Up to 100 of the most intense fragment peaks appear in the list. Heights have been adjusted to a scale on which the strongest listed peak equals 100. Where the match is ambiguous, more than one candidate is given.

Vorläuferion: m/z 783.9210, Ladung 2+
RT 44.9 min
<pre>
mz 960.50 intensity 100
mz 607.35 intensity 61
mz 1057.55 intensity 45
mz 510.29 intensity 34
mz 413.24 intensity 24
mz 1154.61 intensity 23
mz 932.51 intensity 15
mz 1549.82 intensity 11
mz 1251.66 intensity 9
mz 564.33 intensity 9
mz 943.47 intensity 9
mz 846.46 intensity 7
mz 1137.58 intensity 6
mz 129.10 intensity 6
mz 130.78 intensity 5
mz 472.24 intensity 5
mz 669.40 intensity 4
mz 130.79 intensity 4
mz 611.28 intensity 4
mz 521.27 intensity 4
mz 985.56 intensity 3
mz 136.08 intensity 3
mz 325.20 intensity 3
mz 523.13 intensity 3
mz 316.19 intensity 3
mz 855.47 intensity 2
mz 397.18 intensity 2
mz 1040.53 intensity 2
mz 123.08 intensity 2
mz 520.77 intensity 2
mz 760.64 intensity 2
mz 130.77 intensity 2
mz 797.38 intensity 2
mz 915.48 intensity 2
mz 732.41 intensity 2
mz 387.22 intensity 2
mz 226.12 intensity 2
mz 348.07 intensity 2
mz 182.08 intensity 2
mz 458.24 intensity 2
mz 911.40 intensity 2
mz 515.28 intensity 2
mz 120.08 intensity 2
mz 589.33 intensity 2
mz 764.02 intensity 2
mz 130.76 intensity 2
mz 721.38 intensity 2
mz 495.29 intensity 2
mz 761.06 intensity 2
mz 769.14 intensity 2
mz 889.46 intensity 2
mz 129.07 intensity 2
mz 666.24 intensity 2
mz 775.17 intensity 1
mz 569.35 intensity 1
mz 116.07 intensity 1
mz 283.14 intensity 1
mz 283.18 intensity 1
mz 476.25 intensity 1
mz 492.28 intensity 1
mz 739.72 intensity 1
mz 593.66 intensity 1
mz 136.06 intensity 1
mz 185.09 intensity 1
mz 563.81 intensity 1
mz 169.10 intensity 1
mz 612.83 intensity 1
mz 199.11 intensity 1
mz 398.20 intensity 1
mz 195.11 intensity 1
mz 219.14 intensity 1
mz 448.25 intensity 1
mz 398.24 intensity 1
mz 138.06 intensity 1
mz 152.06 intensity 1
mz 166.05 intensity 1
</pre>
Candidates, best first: {"APRPAAPANNPPPPSL": 0.99}
Matched intensity: 78%
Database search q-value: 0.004
Protein: Splicing factor 1 (SF1, Q15637)
Position in protein: 343-358
Marked peaks: 219.14 y2 | 316.19 y3 | 413.24 y4 | 510.29 y5 | 607.35 y6 | 169.10 b2 | 325.20 b3 | 564.33 b6 | 732.41 b8 | 846.46 b9 | 960.50 b10 | 1057.55 b11 | 1154.61 b12 | 1251.66 b13 | 492.28 y5-H2O | 589.33 y6-H2O | 943.47 b10-NH3 | 472.24 b10-NH3^2+ | 1040.53 b11-NH3 | 520.77 b11-NH3^2+ | 1137.58 b12-NH3 | 932.51 a10 | 185.09 int PS | 195.11 int PP | 283.14 int PAN | 397.18 int PANN | 476.25 int PPPPS

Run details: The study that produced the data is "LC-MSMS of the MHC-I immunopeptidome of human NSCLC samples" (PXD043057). Organism(s): Homo sapiens. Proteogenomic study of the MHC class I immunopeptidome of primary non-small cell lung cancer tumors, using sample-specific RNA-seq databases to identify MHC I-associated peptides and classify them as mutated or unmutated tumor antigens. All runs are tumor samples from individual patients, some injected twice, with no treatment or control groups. Sample details: material: lung tumor tissue; clinical group: non-small cell lung carcinoma; extract: MHC class I immunoprecipitation (W6/32), eluted peptides. No protease was used to prepare these peptides. Which instrument? orbitrap.